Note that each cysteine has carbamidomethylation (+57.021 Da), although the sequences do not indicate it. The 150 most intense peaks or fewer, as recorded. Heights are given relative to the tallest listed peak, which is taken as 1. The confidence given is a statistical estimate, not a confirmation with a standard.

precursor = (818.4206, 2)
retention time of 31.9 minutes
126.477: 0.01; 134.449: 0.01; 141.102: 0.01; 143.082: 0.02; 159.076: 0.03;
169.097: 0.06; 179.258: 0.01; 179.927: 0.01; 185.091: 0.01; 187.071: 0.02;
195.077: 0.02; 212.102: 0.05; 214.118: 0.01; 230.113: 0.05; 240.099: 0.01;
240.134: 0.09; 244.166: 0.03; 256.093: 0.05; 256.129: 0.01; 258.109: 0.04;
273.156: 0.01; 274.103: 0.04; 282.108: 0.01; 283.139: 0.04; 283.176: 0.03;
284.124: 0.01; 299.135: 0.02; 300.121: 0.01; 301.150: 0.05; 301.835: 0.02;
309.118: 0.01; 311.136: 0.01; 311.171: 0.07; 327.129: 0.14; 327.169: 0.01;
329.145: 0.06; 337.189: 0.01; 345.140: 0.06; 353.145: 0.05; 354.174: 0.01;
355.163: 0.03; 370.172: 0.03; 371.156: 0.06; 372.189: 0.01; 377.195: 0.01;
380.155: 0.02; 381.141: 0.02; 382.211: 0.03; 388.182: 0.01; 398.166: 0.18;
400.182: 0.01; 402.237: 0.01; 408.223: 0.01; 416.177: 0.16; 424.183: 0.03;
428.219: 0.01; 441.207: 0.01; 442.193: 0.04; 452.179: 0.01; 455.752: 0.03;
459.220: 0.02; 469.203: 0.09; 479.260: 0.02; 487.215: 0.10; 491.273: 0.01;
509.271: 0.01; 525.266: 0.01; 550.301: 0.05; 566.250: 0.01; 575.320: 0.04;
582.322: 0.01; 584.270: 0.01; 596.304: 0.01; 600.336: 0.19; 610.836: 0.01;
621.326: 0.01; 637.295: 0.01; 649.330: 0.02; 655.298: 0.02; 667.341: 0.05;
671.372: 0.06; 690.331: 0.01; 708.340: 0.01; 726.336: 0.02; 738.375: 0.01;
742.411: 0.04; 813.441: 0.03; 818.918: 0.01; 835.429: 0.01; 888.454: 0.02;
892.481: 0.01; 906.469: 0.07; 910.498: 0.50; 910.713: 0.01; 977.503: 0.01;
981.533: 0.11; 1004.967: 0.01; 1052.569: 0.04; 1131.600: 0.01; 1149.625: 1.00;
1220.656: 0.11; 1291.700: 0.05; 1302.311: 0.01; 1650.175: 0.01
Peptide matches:
  DASAAAPAAPAAAPTSAPK, firm, 99%
Mods: none
Intensity explained: 79%
Cleavages seen: 14 of 18
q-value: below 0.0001
Protein: Histone H1 (SMACR_05926, A0A8S8ZTV5)
Residues: 13-31
Species: Sordaria macrospora
Measured neutral mass: 1634.827 Da
Residues the ladder does not order: D1-A2, P14-T15, S16-A17, P18-K19
Assignments: 244.166 (y2) | 402.237 (y4) | 600.336 (y6) | 671.372 (y7) | 742.411 (y8) | 813.441 (y9) | 910.498 (y10) | 455.752 (y10²⁺) | 981.533 (y11) | 491.273 (y11²⁺) | 1052.569 (y12) | 1149.625 (y13) | 575.320 (y13²⁺) | 1220.656 (y14) | 610.836 (y14²⁺) | 1291.700 (y15) | 187.071 (b2) | 274.103 (b3) | 345.140 (b4) | 416.177 (b5) | 487.215 (b6) | 584.270 (b7) | 655.298 (b8) | 726.336 (b9) | 582.322 (y6-H2O) | 892.481 (y10-H2O) | 1131.600 (y13-H2O) | 256.093 (b3-H2O) | 327.129 (b4-H2O) | 398.166 (b5-H2O) | 469.203 (b6-H2O) | 566.250 (b7-H2O) | 637.295 (b8-H2O) | 708.340 (b9-H2O) | 159.076 (a2) | 388.182 (a5) | 459.220 (a6) | 141.102 (int AP-CO) | 143.082 (int AA) | 169.097 (int AP) | 212.102 (int ASA-H2O) | 214.118 (int AAA) | 230.113 (int ASA) | 240.134 (int AAP) | 256.129 (int SAP) | 301.150 (int ASAA) | 311.171 (int AAAP) | 337.189 (int PAAP) | 408.223 (int PAAPA) | 479.260 (int PAAPAA) | 509.271 (int PAAAPT)

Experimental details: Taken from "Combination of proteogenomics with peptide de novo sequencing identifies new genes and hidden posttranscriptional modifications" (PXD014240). This one is from Sordaria macrospora. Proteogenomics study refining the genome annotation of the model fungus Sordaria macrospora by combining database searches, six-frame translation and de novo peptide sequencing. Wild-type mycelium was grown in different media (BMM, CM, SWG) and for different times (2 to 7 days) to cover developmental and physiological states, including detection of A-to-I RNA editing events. Sample details: strain: R19027 (wild type); genotype: wild type; genome: PRJNA391581; material: mycelium; time: 7 days; medium: BMM liquid medium; method: trypsin digestion, pH 8. The protein sample was treated with trypsin for digestion.